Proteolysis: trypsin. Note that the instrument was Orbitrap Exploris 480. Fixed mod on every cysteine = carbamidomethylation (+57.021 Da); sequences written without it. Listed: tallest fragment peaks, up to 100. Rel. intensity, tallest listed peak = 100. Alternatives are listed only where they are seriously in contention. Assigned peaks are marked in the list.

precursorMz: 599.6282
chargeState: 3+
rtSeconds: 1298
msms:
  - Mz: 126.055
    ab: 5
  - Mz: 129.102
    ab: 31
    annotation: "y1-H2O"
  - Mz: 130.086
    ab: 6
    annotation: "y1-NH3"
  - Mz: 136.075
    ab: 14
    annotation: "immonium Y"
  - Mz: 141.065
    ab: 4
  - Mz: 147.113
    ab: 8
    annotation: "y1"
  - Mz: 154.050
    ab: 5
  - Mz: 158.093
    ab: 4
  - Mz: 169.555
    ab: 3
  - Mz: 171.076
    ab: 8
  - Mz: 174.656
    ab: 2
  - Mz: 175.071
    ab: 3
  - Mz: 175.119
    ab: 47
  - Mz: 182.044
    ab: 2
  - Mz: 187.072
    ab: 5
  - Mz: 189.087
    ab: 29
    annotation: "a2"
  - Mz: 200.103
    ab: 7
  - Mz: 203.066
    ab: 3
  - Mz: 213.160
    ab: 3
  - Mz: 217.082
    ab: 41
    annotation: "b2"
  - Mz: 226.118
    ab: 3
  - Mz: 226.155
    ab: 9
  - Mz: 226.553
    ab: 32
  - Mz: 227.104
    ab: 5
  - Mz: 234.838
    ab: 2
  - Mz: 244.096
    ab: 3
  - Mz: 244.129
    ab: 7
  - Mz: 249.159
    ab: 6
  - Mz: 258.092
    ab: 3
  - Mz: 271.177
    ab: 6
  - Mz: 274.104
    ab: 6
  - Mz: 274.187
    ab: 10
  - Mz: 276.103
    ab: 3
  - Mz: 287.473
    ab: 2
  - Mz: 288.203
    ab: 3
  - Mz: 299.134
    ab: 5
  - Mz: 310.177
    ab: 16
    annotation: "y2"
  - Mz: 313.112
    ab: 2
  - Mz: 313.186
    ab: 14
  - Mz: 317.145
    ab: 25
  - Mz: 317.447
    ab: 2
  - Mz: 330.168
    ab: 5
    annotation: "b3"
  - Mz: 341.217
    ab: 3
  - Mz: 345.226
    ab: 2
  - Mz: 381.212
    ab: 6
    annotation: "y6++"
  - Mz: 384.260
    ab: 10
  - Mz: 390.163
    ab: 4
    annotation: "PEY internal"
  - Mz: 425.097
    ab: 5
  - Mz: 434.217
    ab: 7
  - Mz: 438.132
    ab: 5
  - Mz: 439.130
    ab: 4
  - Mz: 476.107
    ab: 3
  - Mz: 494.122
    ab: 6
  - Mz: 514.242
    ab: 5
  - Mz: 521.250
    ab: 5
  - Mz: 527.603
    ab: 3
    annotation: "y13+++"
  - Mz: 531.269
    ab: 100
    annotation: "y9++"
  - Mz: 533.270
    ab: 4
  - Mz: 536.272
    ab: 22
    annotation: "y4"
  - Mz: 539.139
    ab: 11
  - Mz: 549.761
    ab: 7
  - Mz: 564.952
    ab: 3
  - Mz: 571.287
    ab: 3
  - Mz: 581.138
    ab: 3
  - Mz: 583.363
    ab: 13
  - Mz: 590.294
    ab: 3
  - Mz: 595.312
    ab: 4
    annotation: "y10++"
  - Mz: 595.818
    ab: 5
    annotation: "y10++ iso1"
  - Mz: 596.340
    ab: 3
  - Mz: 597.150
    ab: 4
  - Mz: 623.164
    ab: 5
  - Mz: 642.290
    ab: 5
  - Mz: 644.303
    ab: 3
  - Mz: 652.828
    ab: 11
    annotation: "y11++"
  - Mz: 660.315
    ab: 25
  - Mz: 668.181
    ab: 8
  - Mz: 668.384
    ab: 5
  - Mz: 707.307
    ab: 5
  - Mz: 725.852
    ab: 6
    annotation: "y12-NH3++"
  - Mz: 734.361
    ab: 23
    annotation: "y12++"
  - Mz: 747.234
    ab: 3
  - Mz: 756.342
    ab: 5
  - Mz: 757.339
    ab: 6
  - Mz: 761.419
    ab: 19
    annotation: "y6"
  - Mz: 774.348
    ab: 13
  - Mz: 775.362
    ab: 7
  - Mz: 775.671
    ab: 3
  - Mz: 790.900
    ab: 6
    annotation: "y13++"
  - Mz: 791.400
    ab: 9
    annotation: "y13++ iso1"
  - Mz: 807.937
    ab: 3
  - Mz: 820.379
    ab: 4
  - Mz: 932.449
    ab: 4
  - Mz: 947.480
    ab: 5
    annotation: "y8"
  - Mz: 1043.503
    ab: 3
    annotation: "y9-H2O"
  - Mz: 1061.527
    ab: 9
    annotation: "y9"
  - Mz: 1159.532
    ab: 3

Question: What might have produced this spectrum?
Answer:
* SEIYDKNGEPKPEYK [very high]